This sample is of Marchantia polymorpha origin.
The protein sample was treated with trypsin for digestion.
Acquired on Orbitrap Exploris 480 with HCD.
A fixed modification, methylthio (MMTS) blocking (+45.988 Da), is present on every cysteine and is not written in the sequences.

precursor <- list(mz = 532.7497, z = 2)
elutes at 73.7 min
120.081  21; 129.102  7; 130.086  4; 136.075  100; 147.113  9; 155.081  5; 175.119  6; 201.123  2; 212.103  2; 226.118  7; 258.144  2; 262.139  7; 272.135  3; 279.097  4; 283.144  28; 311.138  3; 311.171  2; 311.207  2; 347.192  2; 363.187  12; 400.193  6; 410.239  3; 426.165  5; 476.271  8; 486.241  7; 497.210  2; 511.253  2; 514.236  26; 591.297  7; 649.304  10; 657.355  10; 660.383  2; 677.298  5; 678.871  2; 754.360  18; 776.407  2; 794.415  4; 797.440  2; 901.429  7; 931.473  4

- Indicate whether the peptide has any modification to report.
  None.

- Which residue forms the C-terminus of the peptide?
  K, lysine.

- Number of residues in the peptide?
  8 residues in total.

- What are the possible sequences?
  YFYDITDK
Probability: 99%

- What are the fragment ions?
  120.081	F immonium
129.102	y1-H2O+
130.086	y1-NH3+
136.075	Y immonium
147.113	y1+
262.139	y2+
279.097	internal YD
283.144	a2+
311.138	b2+
363.187	y3+
426.165	internal FYD
476.271	y4+
591.297	y5+
754.360	y6+
901.429	y7+
Probably mixed in: RDQNYPGAIAIHHPNVAEK (4+), giving b2+ 272.135, y3+ 347.192, b3+ 400.193, b4+ 514.236, y6+ 657.355, b5+ 677.298, y7+ 794.415, y8+ 931.473